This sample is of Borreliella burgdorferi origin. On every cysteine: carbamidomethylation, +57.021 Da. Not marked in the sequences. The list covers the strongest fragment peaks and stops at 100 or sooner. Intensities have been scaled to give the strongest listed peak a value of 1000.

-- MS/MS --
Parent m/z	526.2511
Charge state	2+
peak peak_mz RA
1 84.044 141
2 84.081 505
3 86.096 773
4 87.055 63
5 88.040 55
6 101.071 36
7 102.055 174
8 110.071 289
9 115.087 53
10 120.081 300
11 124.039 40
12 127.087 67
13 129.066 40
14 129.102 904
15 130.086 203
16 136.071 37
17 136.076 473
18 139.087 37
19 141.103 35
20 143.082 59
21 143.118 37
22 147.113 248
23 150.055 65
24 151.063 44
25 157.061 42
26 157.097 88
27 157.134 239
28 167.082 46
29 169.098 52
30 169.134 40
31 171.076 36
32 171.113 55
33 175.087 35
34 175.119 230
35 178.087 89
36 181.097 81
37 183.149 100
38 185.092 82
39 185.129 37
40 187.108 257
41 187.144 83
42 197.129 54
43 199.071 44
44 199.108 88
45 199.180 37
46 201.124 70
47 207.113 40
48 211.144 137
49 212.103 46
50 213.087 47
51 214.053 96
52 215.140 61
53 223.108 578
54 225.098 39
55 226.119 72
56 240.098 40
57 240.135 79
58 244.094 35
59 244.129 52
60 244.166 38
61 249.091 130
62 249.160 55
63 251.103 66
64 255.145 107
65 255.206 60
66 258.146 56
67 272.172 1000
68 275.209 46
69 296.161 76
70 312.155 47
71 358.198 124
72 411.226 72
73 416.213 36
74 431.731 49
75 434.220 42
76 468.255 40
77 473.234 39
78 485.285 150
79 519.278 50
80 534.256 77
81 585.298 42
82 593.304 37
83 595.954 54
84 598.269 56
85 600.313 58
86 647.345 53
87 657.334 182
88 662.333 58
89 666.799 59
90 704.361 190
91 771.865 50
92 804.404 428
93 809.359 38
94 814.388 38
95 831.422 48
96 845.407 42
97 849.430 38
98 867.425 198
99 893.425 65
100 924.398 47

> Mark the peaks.
- imm(E-H2O), 84.04
- imm(K-NH3), 84.08
- imm(L/I), 86.10
- imm(N), 87.06
- imm(Q), 101.07
- imm(E), 102.06
- y1, 175.12
- b2-H2O, 240.14
- y2-NH3, 255.15
- b2, 258.15
- y2, 272.17
- b4-NH3, 468.26
- b4, 485.29

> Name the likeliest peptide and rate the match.
KENIS[Phospho]QPR - firm, 99%